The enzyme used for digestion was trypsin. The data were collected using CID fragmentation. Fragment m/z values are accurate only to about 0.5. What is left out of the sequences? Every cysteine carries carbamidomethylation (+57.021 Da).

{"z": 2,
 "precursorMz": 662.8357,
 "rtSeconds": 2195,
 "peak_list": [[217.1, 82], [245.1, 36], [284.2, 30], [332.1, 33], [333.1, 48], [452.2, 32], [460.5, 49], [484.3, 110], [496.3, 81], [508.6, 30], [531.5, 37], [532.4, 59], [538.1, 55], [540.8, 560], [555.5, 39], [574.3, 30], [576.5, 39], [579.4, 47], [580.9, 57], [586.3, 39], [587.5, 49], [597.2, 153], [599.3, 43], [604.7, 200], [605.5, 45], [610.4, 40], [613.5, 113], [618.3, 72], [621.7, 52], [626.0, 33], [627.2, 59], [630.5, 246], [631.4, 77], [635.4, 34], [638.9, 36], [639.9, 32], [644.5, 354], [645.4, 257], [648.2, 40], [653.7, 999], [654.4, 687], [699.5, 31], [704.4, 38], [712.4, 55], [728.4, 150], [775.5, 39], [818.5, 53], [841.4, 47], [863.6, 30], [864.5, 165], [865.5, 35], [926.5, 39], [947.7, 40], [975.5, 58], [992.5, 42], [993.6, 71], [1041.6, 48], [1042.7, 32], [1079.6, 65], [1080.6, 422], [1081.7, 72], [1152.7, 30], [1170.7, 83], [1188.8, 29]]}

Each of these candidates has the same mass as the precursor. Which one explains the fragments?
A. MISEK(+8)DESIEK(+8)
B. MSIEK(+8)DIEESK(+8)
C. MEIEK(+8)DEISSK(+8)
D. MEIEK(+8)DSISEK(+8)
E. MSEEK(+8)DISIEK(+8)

Selected: A, MISEK(+8)DESIEK(+8). Matched b and y ions: 15 for A, 8 for B, 4 for C, 8 for D and 9 for E.

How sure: 0.99
Marked peaks: 217.1 a2 | 245.1 b2 | 284.2 y2 | 484.3 y4 | 540.8 y9^2+ | 579.4 b5-H2O | 597.2 y10^2+ or b5 | 613.5 y5 | 653.7 precursor-H2O^2+ | 712.4 b6 | 728.4 y6 | 841.4 b7 | 864.5 y7 | 865.5 y7 13C | 975.5 y8-H2O | 993.6 y8 | 1041.6 b9 | 1042.7 b9 13C | 1080.6 y9 | 1081.7 y9 13C | 1170.7 b10